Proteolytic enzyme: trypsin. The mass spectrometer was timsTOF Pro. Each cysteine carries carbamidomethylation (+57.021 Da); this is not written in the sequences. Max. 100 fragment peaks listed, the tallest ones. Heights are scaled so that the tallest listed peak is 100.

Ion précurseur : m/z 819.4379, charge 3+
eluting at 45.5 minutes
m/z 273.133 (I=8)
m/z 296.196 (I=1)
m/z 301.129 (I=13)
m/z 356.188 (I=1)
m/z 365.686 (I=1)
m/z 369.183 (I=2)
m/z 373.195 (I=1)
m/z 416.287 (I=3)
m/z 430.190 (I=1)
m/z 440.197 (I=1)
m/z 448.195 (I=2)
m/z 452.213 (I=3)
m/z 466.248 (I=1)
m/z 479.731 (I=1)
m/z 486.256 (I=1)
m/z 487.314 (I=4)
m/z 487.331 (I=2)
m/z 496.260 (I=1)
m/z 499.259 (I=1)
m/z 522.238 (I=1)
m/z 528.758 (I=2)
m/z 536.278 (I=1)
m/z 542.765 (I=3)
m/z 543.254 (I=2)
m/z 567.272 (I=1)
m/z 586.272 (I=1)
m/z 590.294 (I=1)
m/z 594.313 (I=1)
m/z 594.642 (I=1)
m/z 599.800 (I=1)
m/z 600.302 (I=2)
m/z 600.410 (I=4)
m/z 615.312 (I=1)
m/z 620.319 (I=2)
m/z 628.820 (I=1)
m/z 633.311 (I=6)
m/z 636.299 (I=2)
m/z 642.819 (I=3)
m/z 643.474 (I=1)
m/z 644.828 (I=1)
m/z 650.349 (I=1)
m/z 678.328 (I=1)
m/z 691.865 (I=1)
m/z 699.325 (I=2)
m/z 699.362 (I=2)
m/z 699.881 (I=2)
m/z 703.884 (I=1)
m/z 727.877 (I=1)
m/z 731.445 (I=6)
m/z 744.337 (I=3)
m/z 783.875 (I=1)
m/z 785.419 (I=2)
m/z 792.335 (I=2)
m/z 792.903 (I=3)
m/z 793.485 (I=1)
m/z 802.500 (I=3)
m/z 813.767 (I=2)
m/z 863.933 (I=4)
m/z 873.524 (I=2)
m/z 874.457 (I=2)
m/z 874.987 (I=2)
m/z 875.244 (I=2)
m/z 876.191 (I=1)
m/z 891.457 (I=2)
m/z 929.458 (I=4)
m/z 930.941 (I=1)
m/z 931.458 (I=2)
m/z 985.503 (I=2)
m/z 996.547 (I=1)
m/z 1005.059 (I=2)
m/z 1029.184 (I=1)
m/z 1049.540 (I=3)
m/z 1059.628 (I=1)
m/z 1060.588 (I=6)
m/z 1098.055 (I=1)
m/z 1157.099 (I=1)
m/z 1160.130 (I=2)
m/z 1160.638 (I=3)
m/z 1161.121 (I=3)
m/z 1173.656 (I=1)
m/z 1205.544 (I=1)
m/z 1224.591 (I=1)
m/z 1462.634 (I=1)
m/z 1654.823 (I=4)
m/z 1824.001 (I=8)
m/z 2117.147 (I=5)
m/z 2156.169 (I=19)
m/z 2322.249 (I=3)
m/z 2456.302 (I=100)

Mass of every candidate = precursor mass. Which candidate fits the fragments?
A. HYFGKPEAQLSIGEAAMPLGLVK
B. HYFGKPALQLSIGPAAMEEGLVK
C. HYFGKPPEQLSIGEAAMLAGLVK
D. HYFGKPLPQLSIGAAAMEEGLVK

Choice C (HYFGKPPEQLSIGEAAMLAGLVK). Number of matched b and y ions: 10 for A, 10 for B, 21 for C and 10 for D.

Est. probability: 99%
Explained peaks: 416.287 [y4], 487.331 [y5], 600.410 [y6], 731.445 [y7], 802.500 [y8], 873.524 [y9], 1824.001 [y18], 1005.059 [y20^2+], 2156.169 [y21], 1160.130 [y22^2+], 301.129 [b2], 448.195 [b3], 633.311 [b5], 365.686 [b6^2+], 542.765 [b9^2+], 642.819 [b11^2+], 699.362 [b12^2+], 727.877 [b13^2+], 1654.823 [b15], 985.503 [b18^2+], 1049.540 [b20^2+], 996.547 [y20-NH3^2+], 430.190 [b3-H2O], 615.312 [b5-H2O], 590.294 [b10-H2O^2+], 783.875 [b14-NH3^2+], 273.133 [a2], 813.767 [p-NH3^3+], 2456.302 [p], 452.213 [internal PPEQ], 1160.638 [y22^2+ 13C]